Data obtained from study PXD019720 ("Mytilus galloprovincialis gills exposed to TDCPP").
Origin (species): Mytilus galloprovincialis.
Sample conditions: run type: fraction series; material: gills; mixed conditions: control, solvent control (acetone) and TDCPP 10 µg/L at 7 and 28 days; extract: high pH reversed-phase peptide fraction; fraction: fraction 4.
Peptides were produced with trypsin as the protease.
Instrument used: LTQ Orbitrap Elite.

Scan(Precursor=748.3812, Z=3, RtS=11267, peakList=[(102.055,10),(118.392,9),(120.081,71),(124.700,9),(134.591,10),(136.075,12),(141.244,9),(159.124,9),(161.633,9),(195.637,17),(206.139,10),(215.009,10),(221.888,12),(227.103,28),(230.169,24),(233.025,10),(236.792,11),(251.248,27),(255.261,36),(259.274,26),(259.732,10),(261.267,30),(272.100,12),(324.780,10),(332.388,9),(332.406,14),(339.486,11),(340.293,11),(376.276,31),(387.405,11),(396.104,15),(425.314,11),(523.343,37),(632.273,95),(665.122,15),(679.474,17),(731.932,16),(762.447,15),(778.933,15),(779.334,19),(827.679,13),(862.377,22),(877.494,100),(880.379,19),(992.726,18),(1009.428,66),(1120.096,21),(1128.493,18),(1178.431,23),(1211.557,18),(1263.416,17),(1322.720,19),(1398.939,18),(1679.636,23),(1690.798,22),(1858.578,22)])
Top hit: [TMT6plex]-DDGDFTEFPLPEQFK[TMT6plex] [99%]
Modifications: a TMT 6/10/11-plex tag on the N-terminus and a TMT 6/10/11-plex tag on K15 | Calculated mass: 2242.1200 Da | Precursor error: +0.8 ppm | Protein: Adenylyl cyclase-associated protein (MGAL_10B040903, A0A8B6D2D4) | Protein positions: 358-372 | Species: Mytilus galloprovincialis | Residues the ladder does not order: D1-D4, F8-L10, P11-Q13
Fragment assignments:
- y1, 376.28
- y2, 523.34
- y5, 877.49
- b4, 632.27
- b5, 779.33
- b6, 880.38
- b7, 1009.43
- y4-H2O, 762.45
- b6-H2O, 862.38
- imm. E, 102.06
- imm. F, 120.08
- cleaved tag, 230.17